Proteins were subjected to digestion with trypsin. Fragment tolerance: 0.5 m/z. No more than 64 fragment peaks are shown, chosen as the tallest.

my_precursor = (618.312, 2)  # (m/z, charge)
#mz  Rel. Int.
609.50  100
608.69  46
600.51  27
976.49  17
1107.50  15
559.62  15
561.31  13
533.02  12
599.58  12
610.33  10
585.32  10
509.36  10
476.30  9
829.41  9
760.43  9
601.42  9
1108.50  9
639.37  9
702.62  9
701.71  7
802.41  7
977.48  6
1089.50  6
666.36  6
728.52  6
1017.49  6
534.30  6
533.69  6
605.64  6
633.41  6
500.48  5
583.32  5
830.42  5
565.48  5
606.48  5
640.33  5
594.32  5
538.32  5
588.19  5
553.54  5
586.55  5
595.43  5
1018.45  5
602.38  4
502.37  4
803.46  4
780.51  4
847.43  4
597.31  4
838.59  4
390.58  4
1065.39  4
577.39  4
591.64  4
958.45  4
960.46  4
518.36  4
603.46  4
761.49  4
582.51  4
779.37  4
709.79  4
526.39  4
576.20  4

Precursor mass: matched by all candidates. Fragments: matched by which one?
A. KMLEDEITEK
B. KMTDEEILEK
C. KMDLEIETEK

KMTDEEILEK, option B.

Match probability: 99%
Explained peaks:
y4 502.37
y6 760.43
y8 976.49
y9 1107.50
b4 476.30
b7 847.43
b8 960.46
y8-H2O 958.45
b5-NH3 588.19
b7-H2O 829.41
precursor-H2O++ 609.50
y6 13C 761.49
y8 13C 977.48
y9 13C 1108.50